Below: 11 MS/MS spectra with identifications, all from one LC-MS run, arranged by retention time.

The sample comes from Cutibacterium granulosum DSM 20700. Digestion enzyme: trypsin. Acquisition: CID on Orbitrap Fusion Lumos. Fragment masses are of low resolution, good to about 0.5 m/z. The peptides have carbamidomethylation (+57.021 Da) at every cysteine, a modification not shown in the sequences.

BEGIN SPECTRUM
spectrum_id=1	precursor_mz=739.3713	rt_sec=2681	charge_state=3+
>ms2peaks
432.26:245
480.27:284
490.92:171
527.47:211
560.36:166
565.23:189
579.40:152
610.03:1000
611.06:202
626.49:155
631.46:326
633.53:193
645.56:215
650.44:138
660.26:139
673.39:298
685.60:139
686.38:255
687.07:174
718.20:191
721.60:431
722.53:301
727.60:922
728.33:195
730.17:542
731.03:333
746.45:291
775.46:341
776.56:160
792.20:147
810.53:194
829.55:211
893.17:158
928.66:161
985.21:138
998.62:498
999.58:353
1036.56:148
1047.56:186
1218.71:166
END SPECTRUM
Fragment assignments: 432.26 is y4 | 560.36 is y5 +Q | 746.45 is y6 +W | 1218.71 is y10 | 610.03 is y10^2+ | 660.26 is y11^2+ +T | 810.53 is b9 | 998.62 is b11 +ST | 686.38 is b14^2+ +PM[Oxidation]E | 893.17 is b17^2+ +VWQ | 490.92 is b11-18^2+ | 999.58 is b11 iso1
Potential peptides:
- AGSGRPVNASTPM[Oxidation]EVWQGLSR (probable)

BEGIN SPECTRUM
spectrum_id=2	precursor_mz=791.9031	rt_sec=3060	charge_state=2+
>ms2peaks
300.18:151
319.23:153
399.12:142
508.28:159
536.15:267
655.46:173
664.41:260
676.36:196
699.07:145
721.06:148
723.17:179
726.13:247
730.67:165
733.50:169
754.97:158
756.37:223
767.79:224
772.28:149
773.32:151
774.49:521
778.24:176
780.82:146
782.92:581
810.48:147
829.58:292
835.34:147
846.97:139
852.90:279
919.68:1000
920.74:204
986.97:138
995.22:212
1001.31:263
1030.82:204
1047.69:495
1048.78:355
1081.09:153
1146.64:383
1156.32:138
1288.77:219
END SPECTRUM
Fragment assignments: 919.68 is y9 | 1047.69 is y10 +Q | 1146.64 is y11 +V | 1288.77 is y13 +AA | 536.15 is b5 | 664.41 is b6 +Q | 508.28 is a5 | 782.92 is p-18^2+ | 920.74 is y9 iso1 | 1048.78 is y10 iso1
Potential peptides:
- M[Oxidation]M[Oxidation]AAVQPFLSGAISK (probable)

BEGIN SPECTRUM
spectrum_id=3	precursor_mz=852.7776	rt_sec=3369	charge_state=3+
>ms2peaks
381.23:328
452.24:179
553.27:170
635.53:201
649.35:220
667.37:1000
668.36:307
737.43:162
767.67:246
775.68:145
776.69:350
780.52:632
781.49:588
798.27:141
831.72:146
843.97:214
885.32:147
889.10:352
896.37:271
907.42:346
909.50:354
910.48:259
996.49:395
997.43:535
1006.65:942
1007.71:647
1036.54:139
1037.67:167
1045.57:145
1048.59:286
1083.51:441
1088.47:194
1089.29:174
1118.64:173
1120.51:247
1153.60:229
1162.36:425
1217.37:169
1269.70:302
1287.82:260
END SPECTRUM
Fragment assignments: 381.23 is y3 +M[Oxidation]SK | 452.24 is y4 +A | 553.27 is y5 +T | 667.37 is y6 +N | 780.52 is y7 +I | 909.50 is y8 +E | 996.49 is y9 +S | 1083.51 is y10 +S | 1269.70 is y11 +W | 896.37 is y17^2+ | 907.42 is b10 | 1006.65 is b11 +V | 1287.82 is b14 +PLA | 737.43 is b15^2+ +W | 889.10 is b18^2+ +SSE | 1088.47 is b22^2+ | 1162.36 is b23^2+ +M[Oxidation] | 649.35 is y6-18 | 635.53 is y11^2+ or b14-18^2+ | 668.36 is y6 iso1 | 910.48 is y8 iso1 | 1007.71 is b11 iso1
Potential peptides:
- IVSSIAHGAAVPLAWSSEINTAM[Oxidation]SK (confident)

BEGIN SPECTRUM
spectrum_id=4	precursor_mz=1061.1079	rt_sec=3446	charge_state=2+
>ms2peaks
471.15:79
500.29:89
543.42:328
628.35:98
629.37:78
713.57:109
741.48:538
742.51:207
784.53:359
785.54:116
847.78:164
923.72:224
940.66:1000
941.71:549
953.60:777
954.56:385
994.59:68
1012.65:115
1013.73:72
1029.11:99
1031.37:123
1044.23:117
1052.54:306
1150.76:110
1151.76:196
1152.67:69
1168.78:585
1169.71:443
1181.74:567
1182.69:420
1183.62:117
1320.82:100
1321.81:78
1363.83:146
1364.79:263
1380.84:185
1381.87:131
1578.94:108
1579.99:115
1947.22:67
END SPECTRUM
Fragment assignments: 543.42 is y5 | 940.66 is y8 +QLR | 1168.78 is y10 +ID | 1380.84 is y12 +PD | 847.78 is y15^2+ +SLL | 628.35 is b6 | 741.48 is b7 +L | 953.60 is b9 +PD | 1181.74 is b11 +ID | 1578.94 is b14 +QLR | 1947.22 is b18 | 923.72 is y8-17 | 1150.76 is y10-18 | 1151.76 is y10-17 | 1363.83 is y12-17 | 713.57 is a7 | 1052.54 is p-18^2+ | 742.51 is b7 iso1 | 941.71 is y8 iso1 | 954.56 is b9 iso1 | 1152.67 is y10-17 iso1 | 1169.71 is y10 iso1 | 1182.69 is b11 iso1 | 1381.87 is y12 iso1 | 1579.99 is b14 iso1
Potential peptides:
- KLGESLLPDIDQLRPISAR (probable)

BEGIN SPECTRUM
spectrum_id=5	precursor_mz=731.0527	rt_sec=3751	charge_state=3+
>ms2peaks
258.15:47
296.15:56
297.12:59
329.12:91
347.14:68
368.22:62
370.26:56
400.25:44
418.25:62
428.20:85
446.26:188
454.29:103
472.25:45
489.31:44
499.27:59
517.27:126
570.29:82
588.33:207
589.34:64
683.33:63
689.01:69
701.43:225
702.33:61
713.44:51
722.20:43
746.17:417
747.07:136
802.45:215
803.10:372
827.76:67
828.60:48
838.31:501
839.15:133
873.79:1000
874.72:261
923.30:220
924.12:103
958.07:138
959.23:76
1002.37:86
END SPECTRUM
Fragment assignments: 746.17 is y14^2+ | 802.45 is y15^2+ +L | 838.31 is y16^2+ +A | 873.79 is y17^2+ +A | 923.30 is y18^2+ +V | 1002.37 is y20^2+ +SA | 347.14 is b4 | 446.26 is b5 +V | 517.27 is b6 +A | 588.33 is b7 +A | 701.43 is b8 +L | 370.26 is y3-18 | 713.44 is y7-17 | 329.12 is b4-18 | 428.20 is b5-18 | 499.27 is b6-18 | 570.29 is b7-18 | 683.33 is b8-18 | 418.25 is a5 | 489.31 is a6 | 589.34 is b7 iso1 | 702.33 is b8 iso1
Potential peptides:
- GMSAVAALDPQSFADTGALLKK (probable)

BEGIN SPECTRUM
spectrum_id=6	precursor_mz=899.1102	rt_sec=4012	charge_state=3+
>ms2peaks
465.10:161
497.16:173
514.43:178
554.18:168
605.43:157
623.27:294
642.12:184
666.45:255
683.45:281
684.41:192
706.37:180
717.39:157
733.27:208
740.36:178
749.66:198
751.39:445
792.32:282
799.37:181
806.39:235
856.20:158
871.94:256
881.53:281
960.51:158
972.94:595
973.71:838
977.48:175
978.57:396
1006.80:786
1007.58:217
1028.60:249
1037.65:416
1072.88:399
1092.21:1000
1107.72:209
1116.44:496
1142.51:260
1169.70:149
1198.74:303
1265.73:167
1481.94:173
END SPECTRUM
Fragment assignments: 706.37 is y13^2+ | 749.66 is y14^2+ +S | 799.37 is y15^2+ +V | 856.20 is y16^2+ +N | 972.94 is y18^2+ +FS | 1072.88 is y20^2+ +AQ | 1116.44 is y21^2+ +S | 465.10 is b3 +YDW | 623.27 is b5 +SA | 751.39 is b6 +Q | 1198.74 is b10 | 605.43 is b5-18 | 733.27 is b6-18 | 881.53 is b7-17
Potential peptides:
- YDWSAQFSNVSLEEVRPAALDAAR (probable)

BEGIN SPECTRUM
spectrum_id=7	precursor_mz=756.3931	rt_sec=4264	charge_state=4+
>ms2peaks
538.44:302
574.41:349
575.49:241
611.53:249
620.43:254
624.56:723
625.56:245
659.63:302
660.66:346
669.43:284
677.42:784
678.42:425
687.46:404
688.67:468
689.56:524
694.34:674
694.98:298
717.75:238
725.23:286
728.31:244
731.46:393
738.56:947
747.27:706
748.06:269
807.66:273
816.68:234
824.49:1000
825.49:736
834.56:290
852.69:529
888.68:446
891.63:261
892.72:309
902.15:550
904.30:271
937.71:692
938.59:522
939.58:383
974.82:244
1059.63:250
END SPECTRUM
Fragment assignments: 852.69 is y15^2+ | 902.15 is y16^2+ +V | 937.71 is y17^2+ +A | 660.66 is b13^2+ | 717.75 is b14^2+ +D | 888.68 is b17^2+ +LVE | 974.82 is b19^2+ +GD
Potential peptides:
- IAAHGLDMQVLAVDLVEGDAPHVAVYYR (probable)

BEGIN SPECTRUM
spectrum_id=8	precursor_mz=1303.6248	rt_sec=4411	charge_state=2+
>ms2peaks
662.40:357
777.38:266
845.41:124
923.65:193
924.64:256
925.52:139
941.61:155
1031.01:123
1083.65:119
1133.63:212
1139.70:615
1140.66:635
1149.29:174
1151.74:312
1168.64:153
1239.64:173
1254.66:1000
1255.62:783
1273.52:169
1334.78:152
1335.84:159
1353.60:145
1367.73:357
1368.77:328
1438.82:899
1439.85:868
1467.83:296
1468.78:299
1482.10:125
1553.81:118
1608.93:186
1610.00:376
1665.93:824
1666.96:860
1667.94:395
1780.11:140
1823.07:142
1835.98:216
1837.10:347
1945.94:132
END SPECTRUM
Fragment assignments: 662.40 is y5 | 777.38 is y6 +D | 924.64 is y7 +F | 1139.70 is y10 +GGT | 1254.66 is y11 +D | 1367.73 is y12 +I | 1438.82 is y13 +A | 1608.93 is y15 +GI | 1665.93 is y16 +G | 1835.98 is y18 +GI | 941.61 is b9 | 1168.64 is b12 +GGI | 1239.64 is b13 +A | 1467.83 is b15 +ID | 923.65 is b9-18 | 1334.78 is b14-18 | 1335.84 is b14-17 | 1553.81 is a17 | 925.52 is y7 iso1 | 1255.62 is y11 iso1 | 1368.77 is y12 iso1 | 1439.85 is y13 iso1 | 1468.78 is b15 iso1 | 1666.96 is y16 iso1
Potential peptides:
- FYTGNSTGIGGIAIDGGTFDWTVTR (probable)

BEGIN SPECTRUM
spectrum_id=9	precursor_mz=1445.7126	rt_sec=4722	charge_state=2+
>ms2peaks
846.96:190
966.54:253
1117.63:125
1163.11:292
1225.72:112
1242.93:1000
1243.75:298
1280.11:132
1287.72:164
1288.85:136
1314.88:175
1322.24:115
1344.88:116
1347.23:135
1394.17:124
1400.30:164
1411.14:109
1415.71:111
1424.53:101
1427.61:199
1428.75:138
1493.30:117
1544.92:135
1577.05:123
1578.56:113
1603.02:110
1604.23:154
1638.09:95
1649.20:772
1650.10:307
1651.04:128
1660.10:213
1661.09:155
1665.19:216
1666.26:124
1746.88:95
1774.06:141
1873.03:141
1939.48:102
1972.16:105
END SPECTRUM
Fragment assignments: 1344.88 is y11 | 1544.92 is y13 +AE | 1774.06 is y15 +ND | 1873.03 is y16 +V | 1972.16 is y17 +V | 1117.63 is b10 | 1746.88 is b16 | 1322.24 is y22-18^2+
Potential peptides:
- ATGHFQNYVVNDAEAEWSILELLDR (probable)

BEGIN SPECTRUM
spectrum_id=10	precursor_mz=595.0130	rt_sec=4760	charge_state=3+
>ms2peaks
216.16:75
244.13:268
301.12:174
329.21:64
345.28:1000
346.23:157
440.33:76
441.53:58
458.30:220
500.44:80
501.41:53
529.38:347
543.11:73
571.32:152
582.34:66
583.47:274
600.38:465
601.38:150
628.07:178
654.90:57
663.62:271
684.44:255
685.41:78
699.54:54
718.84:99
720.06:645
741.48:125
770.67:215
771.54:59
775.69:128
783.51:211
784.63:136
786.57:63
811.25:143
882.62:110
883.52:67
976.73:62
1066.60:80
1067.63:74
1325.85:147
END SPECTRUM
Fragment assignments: 244.13 is y2 +PK | 345.28 is y3 +T | 529.38 is y5 +AL | 600.38 is y6 +A | 699.54 is y7 +V | 786.57 is y8 +S | 216.16 is b3 +SGA | 329.21 is b4 +L | 571.32 is b6 +EL | 684.44 is b7 +I | 783.51 is b8 +V | 882.62 is b9 +V | 543.11 is b11^2+ +DS | 628.07 is b13^2+ +VA | 720.06 is b15^2+ +AL | 770.67 is b16^2+ +T | 582.34 is y6-18 | 775.69 is y15-18^2+ | 811.25 is y16-18^2+ | 1066.60 is b11-18 | 458.30 is y4 or b5 | 583.47 is b12-18^2+ or y6-17 | 663.62 is y13^2+ or b14^2+ | 1325.85 is y13 or b14 | 601.38 is y6 iso1 | 685.41 is b7 iso1
Potential peptides:
- SGALELIVVDSVAALTPK (confident)

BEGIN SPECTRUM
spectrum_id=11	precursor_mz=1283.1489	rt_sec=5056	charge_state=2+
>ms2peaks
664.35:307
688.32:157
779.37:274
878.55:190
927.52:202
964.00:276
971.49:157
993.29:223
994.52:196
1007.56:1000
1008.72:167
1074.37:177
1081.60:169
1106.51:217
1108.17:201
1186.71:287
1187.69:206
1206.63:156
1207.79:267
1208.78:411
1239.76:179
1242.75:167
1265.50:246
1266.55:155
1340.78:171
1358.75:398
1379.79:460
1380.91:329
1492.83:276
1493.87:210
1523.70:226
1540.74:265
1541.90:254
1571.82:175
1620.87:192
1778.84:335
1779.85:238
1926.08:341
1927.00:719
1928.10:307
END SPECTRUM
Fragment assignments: 664.35 is y6 | 779.37 is y7 +D | 878.55 is y8 +V | 1007.56 is y9 +E | 1106.51 is y10 +V | 1207.79 is y11 +T | 1379.79 is y13 +TA | 1492.83 is y14 +L | 1620.87 is y15 +Q | 1778.84 is y17 +SA | 688.32 is b6 | 1186.71 is b11 | 1358.75 is b13 +TA | 1208.78 is y23-18^2+ | 927.52 is b9-18 | 1340.78 is b13-18 | 1540.74 is b15-18 | 1008.72 is y9 iso1 | 1187.69 is b11 iso1 | 1380.91 is y13 iso1 | 1493.87 is y14 iso1 | 1779.85 is y17 iso1
Potential peptides:
- MVESLQVSAQLTATVEVDMTAVSR (probable)